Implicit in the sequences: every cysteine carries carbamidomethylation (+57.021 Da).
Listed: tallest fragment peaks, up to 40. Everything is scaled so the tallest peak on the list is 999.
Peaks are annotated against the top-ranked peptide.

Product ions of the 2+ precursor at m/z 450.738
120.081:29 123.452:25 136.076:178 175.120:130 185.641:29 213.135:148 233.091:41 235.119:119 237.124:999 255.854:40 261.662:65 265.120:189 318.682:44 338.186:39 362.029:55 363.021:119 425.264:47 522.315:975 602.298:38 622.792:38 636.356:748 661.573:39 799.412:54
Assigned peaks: 136.076 -> immonium Y, 175.120 -> y1, 235.119 -> int. PH, 237.124 -> a2, 261.662 -> y4²⁺, 265.120 -> b2, 318.682 -> y5²⁺, 425.264 -> y3, 522.315 -> y4, 636.356 -> y5, 799.412 -> y6
Best match: TYNPHLR [99%]
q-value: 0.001

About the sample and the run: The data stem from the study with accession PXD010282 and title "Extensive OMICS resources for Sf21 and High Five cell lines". The study covers Spodoptera frugiperda and Trichoplusia ni. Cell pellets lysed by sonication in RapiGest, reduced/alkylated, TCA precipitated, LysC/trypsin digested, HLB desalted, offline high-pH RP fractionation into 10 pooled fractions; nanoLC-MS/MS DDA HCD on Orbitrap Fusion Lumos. Protease: trypsin. Fragment peaks have been charge-reduced to 1+ wherever their charge could be determined.